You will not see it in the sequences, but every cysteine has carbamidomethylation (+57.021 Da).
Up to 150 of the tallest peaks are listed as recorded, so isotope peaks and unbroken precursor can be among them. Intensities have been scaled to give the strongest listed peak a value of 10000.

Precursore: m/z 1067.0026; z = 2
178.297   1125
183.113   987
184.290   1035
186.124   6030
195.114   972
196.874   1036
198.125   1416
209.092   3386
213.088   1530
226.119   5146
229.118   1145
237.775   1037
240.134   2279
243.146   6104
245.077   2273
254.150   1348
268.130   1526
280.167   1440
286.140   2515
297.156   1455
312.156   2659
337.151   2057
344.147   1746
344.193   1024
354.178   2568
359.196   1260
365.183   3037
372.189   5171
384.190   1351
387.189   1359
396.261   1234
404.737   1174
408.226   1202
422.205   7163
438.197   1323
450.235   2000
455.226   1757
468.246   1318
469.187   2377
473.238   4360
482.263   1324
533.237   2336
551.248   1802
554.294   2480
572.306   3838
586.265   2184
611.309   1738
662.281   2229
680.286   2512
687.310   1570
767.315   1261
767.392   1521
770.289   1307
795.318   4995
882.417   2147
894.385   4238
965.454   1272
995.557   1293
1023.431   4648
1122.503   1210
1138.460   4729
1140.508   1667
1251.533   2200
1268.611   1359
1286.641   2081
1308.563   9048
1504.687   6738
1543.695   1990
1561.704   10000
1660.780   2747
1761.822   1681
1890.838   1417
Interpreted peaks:
365.183,y2
422.205,y3
551.248,y4
680.286,y5
795.318,y6
894.385,y7
1023.431,y8
1138.460,y9
1251.533,y10
1308.563,y11
1504.687,y13
1561.704,y14
1660.780,y15
1761.822,y16
243.146,b2
372.189,b3
473.238,b4
572.306,b5
995.557,b10
533.237,y4-H2O
662.281,y5-H2O
1543.695,y14-H2O
226.119,b2-NH3
354.178,b3-H2O
455.226,b4-H2O
554.294,b5-H2O
344.193,a3
186.124,internal-GK
229.118,internal-ID
245.077,internal-DE
254.150,internal-VGP
286.140,internal-GID
344.147,internal-DEV
359.196,internal-KET
387.189,internal-ETVG
482.263,internal-PVGID
611.309,internal-PVGIDE
Putative peptide: NKETVGPVGIDEVDEEGKW[Dioxidation] (highly likely, 90%)
Mods: dioxidation on W19; Elemental formula: C91H141N23O36; Calculated monoisotopic mass: 2131.9910 Da; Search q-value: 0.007; From protein: Lamin-1 (lmn-1, Q21443); Taxon: Caenorhabditis elegans; Precursor neutral mass: 2131.991 Da; Order not shown by the fragments: N1-K2, P7-V8, K18-W19

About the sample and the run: Biological source: Caenorhabditis elegans. Experimental condition: strain: syp-4::ha(ie29); gfp::cosa-1(meIs8); genotype: HA-tagged SYP-4, GFP-tagged COSA-1; material: meiotic nuclei from germline; time: young adult (48 hours after L1); medium: peptone-enriched nematode growth medium with E. coli OP50; treatment: bait: anti-HA antibody (SYP-4::HA); extract: anti-HA immunoprecipitation, in-gel digestion. Cleaved with chymotrypsin.